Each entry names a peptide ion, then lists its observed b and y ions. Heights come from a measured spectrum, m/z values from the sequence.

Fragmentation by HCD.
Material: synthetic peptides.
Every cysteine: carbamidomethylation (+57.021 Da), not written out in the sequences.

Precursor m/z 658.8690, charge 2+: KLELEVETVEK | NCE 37
147.113 95 y1
242.186 45 b2
276.155 100 y2
371.229 41 b3
375.224 55 y3
471.761 5 b8²⁺
476.271 100 y4
484.313 18 b4
605.314 64 y5
613.356 32 b5
704.383 59 y6
712.424 41 b6
833.425 50 y7
841.467 32 b7
942.514 32 b8
946.509 55 y8
1041.583 9 b9
1075.552 86 y9
1170.625 9 b10
1188.636 45 y10

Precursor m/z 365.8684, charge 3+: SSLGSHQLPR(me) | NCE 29
175.071 21 b2
189.135 45 y1
200.139 3 y3²⁺
286.187 45 y2
332.698 85 y5²⁺
376.214 22 y6²⁺
399.271 51 y3
404.725 75 y7²⁺
454.235 4 b9²⁺
461.267 30 y8²⁺
504.783 5 y9²⁺
527.330 100 y4
664.389 18 y5
751.421 10 y6
808.442 22 y7

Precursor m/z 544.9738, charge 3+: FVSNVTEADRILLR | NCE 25
247.144 10 b2
543.817 8 y9²⁺
593.351 3 y10²⁺
650.373 6 y11²⁺
693.889 100 y12²⁺
743.423 7 y13²⁺

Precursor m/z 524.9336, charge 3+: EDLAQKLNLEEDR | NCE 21
175.119 8 y1
245.077 23 b2
274.619 4 y4²⁺
290.146 4 y2
331.161 15 y5²⁺
358.161 4 b3
388.183 8 y6²⁺
419.188 23 y3
508.772 58 y8²⁺
548.231 50 y4
572.801 54 y9²⁺
608.320 100 y10²⁺
661.315 23 y5
664.862 42 y11²⁺
722.376 12 y12²⁺
775.358 15 y6
888.442 4 y7

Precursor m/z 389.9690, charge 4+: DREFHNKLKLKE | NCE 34
148.060 75 y1
201.093 3 b3²⁺
259.171 2 y4²⁺
272.135 38 b2
276.155 63 y2
315.713 3 y5²⁺
337.210 24 y8³⁺
343.156 43 b5²⁺
347.514 6 b8³⁺
379.760 6 y6²⁺
389.239 36 y3
400.178 40 b6²⁺
401.178 100 b3
427.907 13 b10³⁺
436.782 22 y7²⁺
464.225 49 b7²⁺
470.605 25 b11³⁺
505.311 32 y8²⁺
517.334 33 y4
520.767 29 b8²⁺
548.246 56 b4
584.815 10 b9²⁺
630.419 11 y5
641.357 10 b10²⁺
685.305 25 b5
758.513 3 y6
799.348 8 b6
872.556 2 y7
927.443 3 b7
1040.527 2 b8

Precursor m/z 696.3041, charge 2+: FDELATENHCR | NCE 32
175.119 7 y1
263.103 70 b2
335.150 17 y2
392.145 67 b3
408.674 8 y6²⁺
444.193 11 y7²⁺
472.209 12 y3
500.735 11 y8²⁺
505.229 10 b4
565.256 11 y9²⁺
576.266 2 b5
586.251 27 y4
622.770 8 y10²⁺
715.294 27 y5
816.342 78 y6
887.379 100 y7
1000.463 27 y8
1057.458 1 b9
1129.505 13 y9
1244.532 6 y10